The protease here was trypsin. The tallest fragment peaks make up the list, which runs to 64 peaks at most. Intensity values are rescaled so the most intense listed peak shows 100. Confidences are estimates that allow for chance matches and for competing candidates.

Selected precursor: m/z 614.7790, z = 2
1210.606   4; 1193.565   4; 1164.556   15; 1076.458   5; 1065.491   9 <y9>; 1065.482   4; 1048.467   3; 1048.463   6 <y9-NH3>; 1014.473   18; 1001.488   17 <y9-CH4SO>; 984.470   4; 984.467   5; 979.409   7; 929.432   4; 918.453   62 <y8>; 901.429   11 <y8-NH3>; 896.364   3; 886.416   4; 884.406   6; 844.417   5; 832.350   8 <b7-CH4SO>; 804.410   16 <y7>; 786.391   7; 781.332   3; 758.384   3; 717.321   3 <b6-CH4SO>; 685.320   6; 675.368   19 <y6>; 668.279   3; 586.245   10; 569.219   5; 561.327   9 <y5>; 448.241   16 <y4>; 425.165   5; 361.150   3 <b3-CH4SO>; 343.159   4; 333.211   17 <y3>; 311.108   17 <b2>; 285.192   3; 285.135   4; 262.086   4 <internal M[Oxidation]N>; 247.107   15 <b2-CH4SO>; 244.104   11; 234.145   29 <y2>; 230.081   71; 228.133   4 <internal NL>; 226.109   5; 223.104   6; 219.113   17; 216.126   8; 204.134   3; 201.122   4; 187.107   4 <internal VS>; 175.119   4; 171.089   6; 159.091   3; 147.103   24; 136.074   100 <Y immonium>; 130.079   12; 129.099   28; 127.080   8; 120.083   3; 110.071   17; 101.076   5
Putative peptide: YM[Oxidation]NENLDVSK
How sure: firm, 99%
Modifications: oxidation on M2 | Error: -0.6 ppm | Matched intensity: 49% | Bonds covered: 8 of 9 | Neutral mass: 1227.543 Da | Order taken from the database: S9-K10